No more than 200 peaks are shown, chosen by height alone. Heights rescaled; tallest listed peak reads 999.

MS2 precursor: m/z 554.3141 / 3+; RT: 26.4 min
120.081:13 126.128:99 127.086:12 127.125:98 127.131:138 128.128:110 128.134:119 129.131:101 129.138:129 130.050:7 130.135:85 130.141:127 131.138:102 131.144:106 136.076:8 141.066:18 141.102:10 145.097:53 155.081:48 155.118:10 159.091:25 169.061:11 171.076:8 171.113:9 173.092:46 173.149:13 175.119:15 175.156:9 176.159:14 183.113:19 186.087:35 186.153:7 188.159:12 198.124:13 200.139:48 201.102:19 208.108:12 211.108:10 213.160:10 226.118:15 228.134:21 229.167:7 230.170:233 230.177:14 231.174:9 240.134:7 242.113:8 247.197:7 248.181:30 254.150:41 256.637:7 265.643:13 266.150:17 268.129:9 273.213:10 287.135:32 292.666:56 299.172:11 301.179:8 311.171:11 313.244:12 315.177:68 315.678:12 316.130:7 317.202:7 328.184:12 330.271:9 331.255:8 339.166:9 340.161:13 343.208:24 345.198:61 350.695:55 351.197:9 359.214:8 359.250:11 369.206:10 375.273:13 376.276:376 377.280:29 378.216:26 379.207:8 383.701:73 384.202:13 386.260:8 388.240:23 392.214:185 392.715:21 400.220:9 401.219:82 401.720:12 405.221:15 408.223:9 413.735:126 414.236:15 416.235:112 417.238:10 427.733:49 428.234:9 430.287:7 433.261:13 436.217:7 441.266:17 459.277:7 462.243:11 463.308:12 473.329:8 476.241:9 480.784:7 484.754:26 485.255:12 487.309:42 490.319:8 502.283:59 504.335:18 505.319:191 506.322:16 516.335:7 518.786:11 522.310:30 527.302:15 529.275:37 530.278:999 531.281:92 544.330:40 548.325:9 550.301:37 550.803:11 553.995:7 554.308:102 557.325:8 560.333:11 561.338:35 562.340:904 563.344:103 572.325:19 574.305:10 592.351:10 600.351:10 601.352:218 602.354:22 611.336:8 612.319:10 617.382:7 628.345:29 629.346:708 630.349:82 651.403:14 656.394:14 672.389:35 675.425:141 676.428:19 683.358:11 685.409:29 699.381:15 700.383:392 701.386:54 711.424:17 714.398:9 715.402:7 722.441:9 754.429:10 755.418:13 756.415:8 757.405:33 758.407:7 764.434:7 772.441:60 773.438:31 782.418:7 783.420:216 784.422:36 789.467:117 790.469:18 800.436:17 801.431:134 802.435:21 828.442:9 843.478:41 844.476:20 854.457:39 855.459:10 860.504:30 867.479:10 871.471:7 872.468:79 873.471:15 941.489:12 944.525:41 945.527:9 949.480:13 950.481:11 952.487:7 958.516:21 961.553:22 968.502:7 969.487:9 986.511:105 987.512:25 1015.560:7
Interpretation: (tmt)-DANVATANLGEK(tmt), 99%
Modified residues: a TMT 6/10/11-plex tag on the N-terminus and a TMT 6/10/11-plex tag on K12; Mass error: +0.4 ppm; Matched intensity: 77%; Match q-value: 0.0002; Protein: Secretogranin-1 (Chgb, O35314); Protein's organism: Rattus norvegicus; Precursor neutral mass: 1659.920 Da; Residues whose order the peaks leave open: none
Annotation: 126.13 is tag reporter, 127.13 is tag reporter, 127.13 is tag reporter, 128.13 is tag reporter, 128.13 is tag reporter, 129.13 is tag reporter, 129.14 is tag reporter, 130.14 is tag reporter, 130.14 is tag reporter, 131.14 is tag reporter, 131.14 is tag reporter, 145.10 is int AT-CO, 155.08 is int AT-H2O, 171.11 is int VA, 173.09 is int AT, 186.09 is int AN, 200.14 is int NL-CO, 228.13 is int NL, 230.17 is tag ion, 231.17 is tag ion 13C, 287.14 is int TAN, 299.17 is int ANL, 317.20 is a1, 345.20 is b1, 359.25 is y1-NH3, 376.28 is y1, 377.28 is y1 13C, 388.24 is a2, 400.22 is int TANL, 416.24 is b2, 417.24 is b2 13C, 487.31 is y2-H2O, 502.28 is a3, 505.32 is y2, 506.32 is y2 13C, 530.28 is b3, 531.28 is b3 13C, 544.33 is y3-H2O, 557.33 is y9-H2O^2, 562.34 is y3, 563.34 is y3 13C, 601.35 is a4, 602.35 is a4 13C, 611.34 is b4-H2O, 612.32 is b4-NH3, 629.35 is b4, 630.35 is b4 13C, 672.39 is a5, 675.43 is y4, 676.43 is y4 13C, 683.36 is b5-NH3, 700.38 is b5, 701.39 is b5 13C, 772.44 is y5-NH3, 773.44 is a6, 783.42 is b6-H2O, 784.42 is b6-H2O 13C, 789.47 is y5, 790.47 is y5 13C, 801.43 is b6, 802.44 is b6 13C, 843.48 is y6-NH3, 844.48 is a7, 854.46 is b7-H2O, 855.46 is b7-H2O 13C, 860.50 is y6, 872.47 is b7, 873.47 is b7 13C, 944.53 is y7-NH3, 945.53 is y7-NH3 13C, 958.52 is a8, 961.55 is y7, 968.50 is b8-H2O, 969.49 is b8-NH3, 986.51 is b8, 987.51 is b8 13C, 1015.56 is y8-NH3

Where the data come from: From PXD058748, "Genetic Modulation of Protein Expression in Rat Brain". The sample material stems from Rattus norvegicus. Sample details: material: whole brain. Digestion protease: trypsin. Mass spectrometer: Orbitrap Fusion. Fragmentation method: HCD.